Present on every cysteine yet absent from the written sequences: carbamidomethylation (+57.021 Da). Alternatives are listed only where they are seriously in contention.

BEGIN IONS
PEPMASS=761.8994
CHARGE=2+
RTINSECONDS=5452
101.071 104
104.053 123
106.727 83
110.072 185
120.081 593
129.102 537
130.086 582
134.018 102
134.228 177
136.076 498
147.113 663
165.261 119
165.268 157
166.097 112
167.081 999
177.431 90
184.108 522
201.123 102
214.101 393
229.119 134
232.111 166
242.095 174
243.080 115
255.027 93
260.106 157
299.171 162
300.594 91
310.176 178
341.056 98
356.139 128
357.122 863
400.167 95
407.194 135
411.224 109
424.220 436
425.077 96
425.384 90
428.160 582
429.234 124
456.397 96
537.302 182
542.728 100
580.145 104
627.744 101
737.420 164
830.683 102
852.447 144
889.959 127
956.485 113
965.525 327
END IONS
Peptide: QMNAIIDTVINYK (confident)
Precursor mass error: -1.2 ppm; Matched intensity: 58%; Bond coverage: 8 of 12; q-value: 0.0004; Taxon: Mus musculus
Peak identities: y1 147.113, y2 310.176, y3 424.220, y4 537.302, y6 737.420, y7 852.447, y8 965.525, b2 260.106, y1-H2O 129.102, y1-NH3 130.086, y3-NH3 407.194, b2-H2O 242.095, b2-NH3 243.080, b3-H2O 356.139, b3-NH3 357.122, b4-NH3 428.160, a1 101.071, a2 232.111, int TV 201.123, int ID 229.119, int NAI 299.171, int IDTV 429.234, Imm-M 104.053, Imm-Y 136.076

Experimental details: organism=Mus musculus. Sample conditions: fraction: SAX fraction pH 3. Proteins were digested with trypsin. Method used for fragmentation: HCD.